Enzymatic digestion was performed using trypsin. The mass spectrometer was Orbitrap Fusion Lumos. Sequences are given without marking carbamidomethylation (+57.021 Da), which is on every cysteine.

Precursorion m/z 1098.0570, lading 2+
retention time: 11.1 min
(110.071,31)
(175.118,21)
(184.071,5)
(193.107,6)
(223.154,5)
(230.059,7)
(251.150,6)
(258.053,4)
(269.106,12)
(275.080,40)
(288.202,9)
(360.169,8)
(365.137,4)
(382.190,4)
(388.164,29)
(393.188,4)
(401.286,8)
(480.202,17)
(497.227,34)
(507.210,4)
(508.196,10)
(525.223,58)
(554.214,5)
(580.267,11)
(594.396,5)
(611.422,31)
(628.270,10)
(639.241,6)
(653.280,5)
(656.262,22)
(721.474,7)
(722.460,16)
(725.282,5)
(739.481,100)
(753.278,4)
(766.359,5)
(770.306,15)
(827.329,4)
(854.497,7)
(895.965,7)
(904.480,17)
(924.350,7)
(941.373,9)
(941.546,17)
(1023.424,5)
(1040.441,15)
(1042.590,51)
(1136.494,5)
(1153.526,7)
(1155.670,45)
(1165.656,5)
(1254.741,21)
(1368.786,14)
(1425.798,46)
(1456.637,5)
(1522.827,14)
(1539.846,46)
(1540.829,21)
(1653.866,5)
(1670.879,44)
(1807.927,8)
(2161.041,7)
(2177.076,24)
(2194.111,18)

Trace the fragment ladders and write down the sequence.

Converting the precursor at m/z 1098.0570 (2+) to neutral mass gives 2194.099 Da.

y ladder as read from the C-terminus, with water plus a proton (19.018) as the base:
y1 175.118: +156.100 = R
y2 288.202: +113.084 = L/I
y3 401.286: +113.084 = L/I
y5 611.422: +210.136 = a mass that would fit L/I + P
y6 739.481: +128.059 = Q
y7 854.497: +115.016 = D
y8 941.546: +87.049 = S
y9 1042.590: +101.044 = T
y10 1155.670: +113.080 = L/I
y11 1254.741: +99.071 = V
y12 1368.786: +114.045 = N
y13 1425.798: +57.012 = G
y14 1539.846: +114.048 = N
y15 1670.879: +131.033 = M
y16 1807.927: +137.048 = H
From the end of the y ladder to the whole peptide (MH+): 387.18 = an unread stretch

With a proton (1.007) as the starting point, the b ladder from the N-terminus reads:
b2 275.080: +274.073 = a mass that would fit C(+57.02) + N
b3 388.164: +113.084 = L/I
b4 525.223: +137.059 = H
b5 656.262: +131.039 = M
b6 770.306: +114.044 = N
b7 827.329: +57.023 = G
b8 941.373: +114.044 = N
b9 1040.441: +99.068 = V
b10 1153.526: +113.085 = L/I
b? 1456.637: +303.111 = an unread stretch

From these steps alone: <gap 274.073>LHMNGNVLTSDQ<gap 210.136>LLR. Mass does not tell L from I, so L stands for either.

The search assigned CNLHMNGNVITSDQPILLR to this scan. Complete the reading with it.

274.073: C[Carbamidomethyl]N, 274.074 by calculation
210.136: PI, 210.137 by calculation
Calculated mass 2194.099 Da; observed 2194.099 Da.

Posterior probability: 99%
Peak labels:
* 110.071 = immonium H
* 175.118 = y1
* 223.154 = internal LH-CO
* 251.150 = internal LH
* 258.053 = b2-NH3
* 269.106 = internal HM
* 275.080 = b2
* 288.202 = y2
* 360.169 = a3
* 382.190 = internal LHM
* 388.164 = b3
* 401.286 = y3
* 497.227 = a4
* 507.210 = b4-H2O
* 508.196 = b4-NH3
* 525.223 = b4
* 594.396 = y5-NH3
* 611.422 = y5
* 628.270 = a5
* 639.241 = b5-NH3
* 656.262 = b5
* 722.460 = y6-NH3
* 739.481 = y6
* 753.278 = b6-NH3
* 770.306 = b6
* 827.329 = b7
* 854.497 = y7
* 895.965 = y16-NH3++
* 904.480 = y16++
* 924.350 = b8-NH3
* 941.373 = b8
* 941.546 = y8
* 1023.424 = b9-NH3
* 1040.441 = b9
* 1042.590 = y9
* 1136.494 = b10-NH3
* 1153.526 = b10
* 1155.670 = y10
* 1254.741 = y11
* 1368.786 = y12
* 1425.798 = y13
* 1456.637 = b13
* 1522.827 = y14-NH3
* 1539.846 = y14
* 1653.866 = y15-NH3
* 1670.879 = y15
* 1807.927 = y16